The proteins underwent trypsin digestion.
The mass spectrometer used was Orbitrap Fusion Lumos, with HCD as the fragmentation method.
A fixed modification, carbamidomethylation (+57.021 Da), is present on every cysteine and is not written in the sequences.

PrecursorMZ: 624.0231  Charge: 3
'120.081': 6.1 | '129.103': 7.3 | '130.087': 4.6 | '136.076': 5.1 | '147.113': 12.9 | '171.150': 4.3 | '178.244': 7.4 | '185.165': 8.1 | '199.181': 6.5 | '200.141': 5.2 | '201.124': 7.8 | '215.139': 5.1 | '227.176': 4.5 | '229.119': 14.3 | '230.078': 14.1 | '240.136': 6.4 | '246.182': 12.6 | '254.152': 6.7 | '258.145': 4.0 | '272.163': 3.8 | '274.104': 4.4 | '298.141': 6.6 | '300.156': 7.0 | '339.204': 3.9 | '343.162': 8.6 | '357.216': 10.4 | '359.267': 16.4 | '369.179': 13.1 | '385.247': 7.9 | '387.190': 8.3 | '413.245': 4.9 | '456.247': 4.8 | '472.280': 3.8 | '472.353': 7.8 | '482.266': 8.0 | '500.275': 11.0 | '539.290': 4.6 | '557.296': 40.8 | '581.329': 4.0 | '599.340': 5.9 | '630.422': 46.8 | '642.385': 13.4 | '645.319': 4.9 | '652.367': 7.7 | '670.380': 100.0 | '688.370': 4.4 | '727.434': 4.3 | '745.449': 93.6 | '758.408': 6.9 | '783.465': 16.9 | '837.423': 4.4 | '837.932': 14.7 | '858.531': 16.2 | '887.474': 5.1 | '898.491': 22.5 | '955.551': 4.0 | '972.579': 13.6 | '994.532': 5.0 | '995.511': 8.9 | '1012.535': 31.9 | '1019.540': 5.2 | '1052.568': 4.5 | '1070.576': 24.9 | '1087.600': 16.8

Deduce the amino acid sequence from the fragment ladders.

The 3+ precursor at m/z 624.0231 corresponds to a neutral mass of 1869.047 Da.

Starting from water plus a proton (19.018), the y series reads from the C-terminus:
y1 147.113: +128.095 = K
y2 246.182: +99.069 = V
y3 359.267: +113.085 = L/I
y4 472.353: +113.086 = L/I
y6 630.422: +158.069 = tentatively A + S, or G + T, order unknown
y7 745.449: +115.027 = D
y8 858.531: +113.082 = L/I
y9 972.579: +114.048 = N
y10 1087.600: +115.021 = D
From the end of the y ladder to the whole peptide (MH+): 782.45 = an unread stretch

b series, read from the N-terminus, beginning at a proton (1.007):
b2 258.145: +257.138 = tentatively E + K, or R + T, order unknown
b3 357.216: +99.071 = V
b5 557.296: +200.080 = tentatively A + E, order unknown
b6 670.380: +113.084 = L/I
b7 783.465: +113.085 = L/I
b8 898.491: +115.026 = D
b9 1012.535: +114.044 = N

Together the steps give [gap 257.138]V[gap 200.080]LLDNLD[gap 158.069]LLVK, with each open stretch written as its mass. Each L may be isoleucine.

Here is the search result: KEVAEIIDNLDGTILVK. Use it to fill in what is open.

257.138 Da is KE, whose residues add up to 257.138.
200.080 Da is AE, whose residues add up to 200.080.
158.069 Da is GT, whose residues add up to 158.069.
Peptide mass: 1869.046 Da (calculated).

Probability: 99%
Interpreted peaks: 147.113 [y1 +K], 246.182 [y2 +V], 359.267 [y3 +L], 472.353 [y4 +I], 630.422 [y6 +GT], 745.449 [y7 +D], 858.531 [y8 +L], 972.579 [y9 +N], 1087.600 [y10 +D], 581.329 [y16+++], 258.145 [b2 +KE], 357.216 [b3 +V], 557.296 [b5 +AE], 670.380 [b6 +I], 783.465 [b7 +I], 898.491 [b8 +D], 1012.535 [b9 +N], 129.103 [y1-H2O], 130.087 [y1-NH3], 727.434 [y7-H2O], 955.551 [y9-NH3], 1070.576 [y10-NH3], 240.136 [b2-H2O], 339.204 [b3-H2O], 539.290 [b5-H2O], 652.367 [b6-H2O], 994.532 [b9-H2O], 995.511 [b9-NH3], 642.385 [a6], 199.181 [int II-CO], 201.124 [int EV-CO], 215.139 [int TI], 227.176 [int II], 229.119 [int EV], 230.078 [int DN], 254.152 [int GTI-H2O], 272.163 [int GTI], 274.104 [int DGT], 300.156 [int EVA], 343.162 [int IDN], 385.247 [int GTIL], 387.190 [int LDGT], 456.247 [int IIDN]